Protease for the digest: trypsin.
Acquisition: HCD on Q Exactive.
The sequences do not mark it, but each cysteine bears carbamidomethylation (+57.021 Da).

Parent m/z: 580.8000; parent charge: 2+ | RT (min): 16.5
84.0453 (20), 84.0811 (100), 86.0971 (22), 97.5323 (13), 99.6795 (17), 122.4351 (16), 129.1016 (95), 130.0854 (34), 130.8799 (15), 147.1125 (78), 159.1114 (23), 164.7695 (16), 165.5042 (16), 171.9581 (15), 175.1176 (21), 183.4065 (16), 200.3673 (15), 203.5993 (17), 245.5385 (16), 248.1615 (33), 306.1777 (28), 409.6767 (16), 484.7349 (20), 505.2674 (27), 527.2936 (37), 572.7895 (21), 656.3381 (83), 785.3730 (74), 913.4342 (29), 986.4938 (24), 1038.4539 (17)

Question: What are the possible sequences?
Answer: RGEAIEEQTK
Estimated probability: 99%
Close rivals: -

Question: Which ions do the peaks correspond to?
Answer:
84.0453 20 immonium E-H2O
84.0811 100 immonium K-NH3
86.0971 22 immonium L/I
97.5323 13 ?
99.6795 17 ?
122.4351 16 ?
129.1016 95 y1-H2O
130.0854 34 y1-NH3
130.8799 15 ?
147.1125 78 y1
159.1114 23 ?
164.7695 16 ?
165.5042 16 ?
171.9581 15 ?
175.1176 21 ?
183.4065 16 ?
200.3673 15 ?
203.5993 17 ?
245.5385 16 ?
248.1615 33 y2
306.1777 28 ?
409.6767 16 ?
484.7349 20 ?
505.2674 27 y4
527.2936 37 b5
572.7895 21 ?
656.3381 83 b6
785.3730 74 b7
913.4342 29 b8
986.4938 24 y9-H2O
1038.4539 17 ?

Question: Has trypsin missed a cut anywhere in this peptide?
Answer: 1 in total, after R1.

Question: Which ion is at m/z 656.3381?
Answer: At m/z 656.3381 the ion is b6, which denotes the first 6 residues (RGEAIE), charge 1+.

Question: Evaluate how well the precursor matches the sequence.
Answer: Theory gives m/z 580.7989; the error is then +1.8 ppm.